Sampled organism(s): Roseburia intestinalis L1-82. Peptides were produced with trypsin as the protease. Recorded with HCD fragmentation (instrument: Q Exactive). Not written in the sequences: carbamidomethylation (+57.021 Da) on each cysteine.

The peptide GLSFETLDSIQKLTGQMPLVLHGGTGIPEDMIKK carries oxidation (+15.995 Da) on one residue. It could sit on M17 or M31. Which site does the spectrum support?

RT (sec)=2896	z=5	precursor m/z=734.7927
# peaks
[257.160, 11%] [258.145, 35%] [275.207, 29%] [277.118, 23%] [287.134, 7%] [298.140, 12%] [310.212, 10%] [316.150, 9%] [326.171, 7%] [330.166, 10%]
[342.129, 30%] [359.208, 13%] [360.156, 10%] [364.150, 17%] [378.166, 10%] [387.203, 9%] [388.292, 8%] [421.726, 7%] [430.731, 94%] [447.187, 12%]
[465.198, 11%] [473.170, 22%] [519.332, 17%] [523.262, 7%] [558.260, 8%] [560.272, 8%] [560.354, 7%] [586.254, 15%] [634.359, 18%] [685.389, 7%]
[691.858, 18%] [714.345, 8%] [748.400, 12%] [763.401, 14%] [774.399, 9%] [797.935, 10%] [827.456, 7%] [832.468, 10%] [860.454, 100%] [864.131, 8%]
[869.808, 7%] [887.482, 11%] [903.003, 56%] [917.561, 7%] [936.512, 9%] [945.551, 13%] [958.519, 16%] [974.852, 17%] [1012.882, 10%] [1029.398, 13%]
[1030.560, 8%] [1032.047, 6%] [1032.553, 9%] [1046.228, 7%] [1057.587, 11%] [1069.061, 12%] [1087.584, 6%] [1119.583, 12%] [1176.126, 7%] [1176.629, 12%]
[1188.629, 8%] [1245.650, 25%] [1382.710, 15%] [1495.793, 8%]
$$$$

Compatible with y7^2+ at 430.731, y7 at 860.454 and y17^2+ at 903.003: M17. Not compatible: M31. Position of the modification: M17. Written out: GLSFETLDSIQKLTGQM(ox)PLVLHGGTGIPEDMIKK.

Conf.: confident, 99%
Peak labels: 275.207 = y2, 388.292 = y3, 519.332 = y4, 634.359 = y5, 763.401 = y6, 860.454 = y7, 430.731 = y7^2+, 1030.560 = y9, 1188.629 = y11, 1245.650 = y12, 1382.710 = y13, 691.858 = y13^2+, 1495.793 = y14, 797.935 = y15^2+, 903.003 = y17^2+, 1069.061 = y20^2+, 1119.583 = y21^2+, 1176.126 = y22^2+, 869.808 = y24^3+, 936.512 = y26^3+, 974.852 = y27^3+, 1046.228 = y29^3+, 258.145 = b3, 421.726 = y7-18^2+, 1087.584 = y21-64^2+, 387.203 = b4-18, 257.160 = internal QK, 277.118 = internal FE, 287.134 = internal TGQ, 298.140 = internal LDS-18, 310.212 = internal PLV, 316.150 = internal LDS, 330.166 = internal TLD, 342.129 = internal PED, 360.156 = internal DMI, 364.150 = internal SFE, 378.166 = internal FET, 465.198 = internal SFET, 473.170 = internal PEDM, 560.354 = internal PLVLH, 586.254 = internal PEDMI, 714.345 = internal PEDMIK, 1176.629 = y22^2+ isotope